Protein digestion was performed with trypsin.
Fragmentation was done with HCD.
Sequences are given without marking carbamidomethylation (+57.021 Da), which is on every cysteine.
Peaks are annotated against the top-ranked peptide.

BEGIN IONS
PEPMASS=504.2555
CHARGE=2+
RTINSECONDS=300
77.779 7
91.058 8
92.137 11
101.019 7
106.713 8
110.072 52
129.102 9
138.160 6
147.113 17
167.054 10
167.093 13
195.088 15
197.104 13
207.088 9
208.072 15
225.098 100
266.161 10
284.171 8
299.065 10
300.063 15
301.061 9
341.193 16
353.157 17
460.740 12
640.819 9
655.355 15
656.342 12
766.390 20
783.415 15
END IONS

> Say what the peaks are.
147.113 = y1, 284.171 = y2, 341.193 = y3, 655.355 = y6, 783.415 = y7, 460.740 = y8(2+), 225.098 = b2, 353.157 = b3, 129.102 = y1-H2O, 266.161 = y2-H2O, 766.390 = y7-NH3, 207.088 = b2-H2O, 197.104 = a2, 167.093 = internal-GH-CO, 195.088 = internal-GH, 110.072 = immonium H

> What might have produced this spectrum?
SHQTNVGHK 99%

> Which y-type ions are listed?
y1, y2, y3, y6, y7 and y8.

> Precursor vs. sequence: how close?
With a calculated m/z of 504.2545, the error comes to +2.0 ppm.

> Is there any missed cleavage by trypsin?
None.